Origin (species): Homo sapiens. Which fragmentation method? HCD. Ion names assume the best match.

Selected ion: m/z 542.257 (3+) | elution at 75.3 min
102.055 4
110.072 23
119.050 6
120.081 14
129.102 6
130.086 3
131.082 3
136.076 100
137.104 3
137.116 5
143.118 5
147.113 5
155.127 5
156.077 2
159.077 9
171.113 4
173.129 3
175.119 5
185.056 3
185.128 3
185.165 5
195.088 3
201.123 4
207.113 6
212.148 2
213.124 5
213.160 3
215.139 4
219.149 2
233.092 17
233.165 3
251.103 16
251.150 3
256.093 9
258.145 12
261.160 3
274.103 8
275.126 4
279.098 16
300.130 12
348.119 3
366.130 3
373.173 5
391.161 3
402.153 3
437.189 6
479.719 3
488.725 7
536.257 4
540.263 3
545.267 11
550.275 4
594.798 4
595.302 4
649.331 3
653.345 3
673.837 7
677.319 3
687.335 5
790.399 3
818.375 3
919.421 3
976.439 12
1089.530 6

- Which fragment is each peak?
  {"300.130": "y3 +HGS", "437.189": "y4 +H", "550.275": "y5 +L", "687.335": "y6 +H", "818.375": "y7 +M", "919.421": "y8 +T", "976.439": "y9 +G", "488.725": "y9(2+)", "1089.530": "y10 +L", "545.267": "y10(2+)", "673.837": "y13(2+) +SAV", "279.098": "b2 +YD", "366.130": "b3 +S", "479.719": "y9-H2O(2+)", "348.119": "b3-H2O", "251.103": "a2", "536.257": "prec-H2O(3+)", "131.082": "internal-SA-CO", "143.118": "internal-AV-CO", "159.077": "internal-SA", "171.113": "internal-AV", "185.165": "internal-VL-CO", "195.088": "internal-HG", "213.160": "internal-VL", "251.150": "internal-HL", "256.093": "internal-DSA-H2O", "258.145": "internal-SAV", "274.103": "internal-DSA", "275.126": "internal-HH", "373.173": "internal-DSAV", "110.072": "immonium H", "136.076": "immonium Y"}

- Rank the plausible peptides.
  YDSAVLGTMHLHHGS, probability 99%

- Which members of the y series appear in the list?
  y3, y4, y5, y6, y7, y8, y9, y10 and y13.